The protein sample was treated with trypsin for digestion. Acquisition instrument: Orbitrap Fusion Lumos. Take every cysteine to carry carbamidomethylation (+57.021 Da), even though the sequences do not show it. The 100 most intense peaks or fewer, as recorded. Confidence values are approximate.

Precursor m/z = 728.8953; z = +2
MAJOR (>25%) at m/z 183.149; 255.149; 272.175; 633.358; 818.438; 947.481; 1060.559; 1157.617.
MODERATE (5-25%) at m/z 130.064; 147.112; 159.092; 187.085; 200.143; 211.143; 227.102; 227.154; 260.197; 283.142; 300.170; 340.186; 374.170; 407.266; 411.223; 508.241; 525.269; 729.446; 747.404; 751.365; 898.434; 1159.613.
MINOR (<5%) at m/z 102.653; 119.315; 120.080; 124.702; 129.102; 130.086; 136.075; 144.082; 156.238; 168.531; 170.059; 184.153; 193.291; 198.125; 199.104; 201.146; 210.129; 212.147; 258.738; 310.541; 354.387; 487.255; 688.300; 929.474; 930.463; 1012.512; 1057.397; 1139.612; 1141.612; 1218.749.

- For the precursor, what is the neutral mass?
  The value is 1455.776 Da, the product of (m/z − 1.00728) and 2.

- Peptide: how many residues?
  12 residues in total.

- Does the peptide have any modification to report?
  No modifications to list.

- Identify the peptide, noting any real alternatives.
  - WLPLEANPEFLK - firm, 99%

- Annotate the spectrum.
  120.080: imm F; 129.102: y1-H2O; 130.086: y1-NH3; 147.112: y1; 159.092: imm W; 183.149: int. LP-CO; 184.153: int. LP-CO M+1; 211.143: int. LP; 212.147: int. LP M+1; 227.102: int. PE; 260.197: y2; 272.175: a2; 300.170: b2; 340.186: int. PLE; 374.170: int. PEF; 407.266: y3; 411.223: int. PLEA; 487.255: int. PEFL; 525.269: int. PLEAN; 633.358: y5; 747.404: y6; 818.438: y7; 929.474: y8-H2O; 930.463: y8-NH3; 947.481: y8; 1060.559: y9; 1139.612: y10-H2O; 1157.617: y10

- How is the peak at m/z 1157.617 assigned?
  m/z 1157.617 is due to y10, that is, the last 10 residues (PLEANPEFLK), charge 1+.

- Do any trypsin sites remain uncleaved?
  No missed sites.

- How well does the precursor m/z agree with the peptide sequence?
  The theoretical m/z is 728.8954, which gives an error of -0.1 ppm.

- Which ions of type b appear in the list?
  b2.